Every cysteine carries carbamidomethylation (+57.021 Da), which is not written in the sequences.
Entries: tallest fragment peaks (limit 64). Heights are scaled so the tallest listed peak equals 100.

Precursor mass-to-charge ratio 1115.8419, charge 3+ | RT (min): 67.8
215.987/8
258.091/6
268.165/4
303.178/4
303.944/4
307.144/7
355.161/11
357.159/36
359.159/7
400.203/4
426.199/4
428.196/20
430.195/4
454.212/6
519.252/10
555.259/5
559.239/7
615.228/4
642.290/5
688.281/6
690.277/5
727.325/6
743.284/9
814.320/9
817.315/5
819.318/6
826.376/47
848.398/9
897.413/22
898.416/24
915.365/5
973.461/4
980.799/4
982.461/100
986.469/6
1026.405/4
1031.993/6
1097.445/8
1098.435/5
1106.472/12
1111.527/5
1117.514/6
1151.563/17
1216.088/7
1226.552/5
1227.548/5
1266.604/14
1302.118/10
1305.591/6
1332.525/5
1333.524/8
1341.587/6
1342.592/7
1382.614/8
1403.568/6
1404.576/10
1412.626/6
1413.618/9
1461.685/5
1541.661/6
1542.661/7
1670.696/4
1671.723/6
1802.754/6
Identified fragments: 303.178 -> y_2+, 519.252 -> y_4+, 1305.591 -> y_12+, 1461.685 -> y_14+, 848.398 -> y_16++, 982.461 -> y_19++, 1031.993 -> y_20++, 1151.563 -> y_23++, 1216.088 -> y_24++, 1266.604 -> y_25++, 1302.118 -> y_26++, 615.228 -> b_6+, 743.284 -> b_7+, 814.320 -> b_8+, 915.365 -> b_9+, 1382.614 -> b_14+, 973.461 -> y_19-H2O++, 1026.405 -> b_10-H2O+, 1097.445 -> b_11-H2O+, 1098.435 -> b_11-NH3+, 268.165 -> internal-PAV, 355.161 -> internal-PEQ, 426.199 -> internal-PEQA, 430.195 -> internal-EQAT
Rank 1: GSEDPEQATEAPAVPGNPHGVSAGEDIVDSEQR [90%]
PTMs: none | Elemental formula: C137H213N41O57 | Precursor error: +0.3 ppm | Bonds covered: 12 of 32 | Source protein: Breast carcinoma-amplified sequence 1 homolog (Bcas1, Q80YN3) | Position in protein: 218-250 | Taxon: Mus musculus | Order taken from the database: G1-E6, A11-A13, P15-N17, P18-H19, G20-V21, S22-D29, S30-E31, Q32-R33
Another precursor seems to contribute: CPVAMEEADDNVAPSSTFCK (2+, m/z 1114.47): 258.091 -> b_2+, 307.144 -> y_2+, 357.159 -> b_3+, 428.196 -> b_4+, 454.212 -> y_3+, 555.259 -> y_4+, 559.239 -> b_5+, 642.290 -> y_5+, 688.281 -> b_6+, 826.376 -> y_7+, 897.413 -> y_8+

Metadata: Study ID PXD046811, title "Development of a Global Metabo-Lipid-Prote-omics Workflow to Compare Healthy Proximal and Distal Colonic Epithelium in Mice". The material is from Mus musculus. Experimental condition: genotype: wild type; health: healthy. Protease used: trypsin. The peptide ions were fragmented by HCD; the mass spectrometer was Q Exactive HF-X.